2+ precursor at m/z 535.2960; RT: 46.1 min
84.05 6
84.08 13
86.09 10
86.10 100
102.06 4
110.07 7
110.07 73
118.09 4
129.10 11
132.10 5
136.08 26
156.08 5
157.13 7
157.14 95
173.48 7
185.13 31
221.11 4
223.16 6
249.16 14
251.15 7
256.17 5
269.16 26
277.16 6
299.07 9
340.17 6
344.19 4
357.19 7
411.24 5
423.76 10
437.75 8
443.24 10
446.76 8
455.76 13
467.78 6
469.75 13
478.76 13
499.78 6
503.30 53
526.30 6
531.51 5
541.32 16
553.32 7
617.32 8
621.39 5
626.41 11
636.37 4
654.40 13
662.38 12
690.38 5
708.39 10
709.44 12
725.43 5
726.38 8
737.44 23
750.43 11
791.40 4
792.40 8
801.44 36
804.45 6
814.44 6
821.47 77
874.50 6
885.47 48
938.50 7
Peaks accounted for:
- 132.10: y1
- 269.16: y2
- 814.44: y6
- 885.47: y7
- 443.24: y7²⁺
- 499.78: y8²⁺
- 185.13: b2
- 256.17: b3
- 541.32: b5
- 654.40: b6
- 801.44: b7
- 938.50: b8
- 469.75: b8²⁺
- 251.15: y2-H2O
- 621.39: y5-CH4SO
- 750.43: y6-CH4SO
- 821.47: y7-CH4SO
- 411.24: y7-CH4SO²⁺
- 467.78: y8-CH4SO²⁺
- 737.44: b7-CH4SO
- 874.50: b8-CH4SO
- 157.14: a2
- 626.41: a6
- 503.30: precursor-CH4SO²⁺
- 526.30: precursor-H2O²⁺
- 357.19: internal AER
- 84.05: immonium E-H2O
- 86.10: immonium L/I
- 102.06: immonium E
- 110.07: immonium H
Proposed sequence: AIAERLM(+15.99)HL
Posterior probability: 99%
Close rivals: none
Formula: C46H80N14O13S
Cleavages seen: 7 of 8
From protein: NudC domain-containing protein 1 (NUDCD1, Q96RS6)
Protein's organism: Homo sapiens
Precursor neutral mass: 1068.577 Da
Order taken from the database: E4-R5

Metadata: The biological material was derived from Homo sapiens. Recorded for this sample: run type: fraction series; strain: SK-N-MC expressing HLA-A*02:01; material: cells; health: Ewing sarcoma; treatment: interferon gamma; dose: 100 IU/mL; time: 24 h; extract: HLA class I peptides (bb7.2 immunoprecipitation); fraction: 4. No protease digestion was performed before the peptides were measured. MS instrument: Orbitrap Fusion | fragmentation: HCD.